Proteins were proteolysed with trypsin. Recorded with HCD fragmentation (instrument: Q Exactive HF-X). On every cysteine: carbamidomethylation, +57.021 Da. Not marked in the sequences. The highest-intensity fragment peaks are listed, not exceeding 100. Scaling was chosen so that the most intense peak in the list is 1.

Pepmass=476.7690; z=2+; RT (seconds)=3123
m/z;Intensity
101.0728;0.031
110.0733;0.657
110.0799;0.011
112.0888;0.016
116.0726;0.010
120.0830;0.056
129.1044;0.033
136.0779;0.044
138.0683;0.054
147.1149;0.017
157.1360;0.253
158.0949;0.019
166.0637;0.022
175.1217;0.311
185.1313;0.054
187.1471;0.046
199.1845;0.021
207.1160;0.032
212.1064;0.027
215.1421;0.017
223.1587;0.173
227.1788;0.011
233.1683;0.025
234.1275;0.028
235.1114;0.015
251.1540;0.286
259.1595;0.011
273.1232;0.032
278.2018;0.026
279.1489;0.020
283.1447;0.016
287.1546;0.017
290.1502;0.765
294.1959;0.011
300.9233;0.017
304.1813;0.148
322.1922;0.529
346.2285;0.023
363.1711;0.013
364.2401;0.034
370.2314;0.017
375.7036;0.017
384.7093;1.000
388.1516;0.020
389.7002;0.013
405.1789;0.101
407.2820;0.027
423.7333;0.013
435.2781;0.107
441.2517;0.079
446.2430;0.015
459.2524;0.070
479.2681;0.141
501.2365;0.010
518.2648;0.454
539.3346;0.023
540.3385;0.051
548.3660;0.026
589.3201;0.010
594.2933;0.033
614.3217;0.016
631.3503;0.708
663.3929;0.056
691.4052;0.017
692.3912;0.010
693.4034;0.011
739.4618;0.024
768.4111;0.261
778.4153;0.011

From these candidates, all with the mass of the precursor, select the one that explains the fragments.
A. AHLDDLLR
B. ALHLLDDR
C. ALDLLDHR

Answer: B
For the b and y ions, the match counts are 5 for A, 14 for B and 6 for C.

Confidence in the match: almost certain
Peaks accounted for: 110.07 (imm H), 112.09 (imm R-NH3), 157.14 (a2), 158.09 (y1-NH3), 175.12 (y1), 185.13 (b2), 199.18 (LL-CO internal), 223.16 (LH-CO internal), 227.18 (LL internal), 251.15 (LH internal), 273.12 (y2-NH3), 290.15 (y2), 294.20 (a3), 304.18 (b3-H2O), 322.19 (b3), 364.24 (LHL internal), 375.70 (y6-H2O^2), 384.71 (y6^2), 388.15 (y3-NH3), 405.18 (y3), 407.28 (a4), 435.28 (b4), 441.25 (y7^2), 479.27 (HLLD internal), 501.24 (y4-NH3), 518.26 (y4), 548.37 (b5), 614.32 (y5-NH3), 631.35 (y5), 663.39 (b6), 768.41 (y6), 778.42 (b7)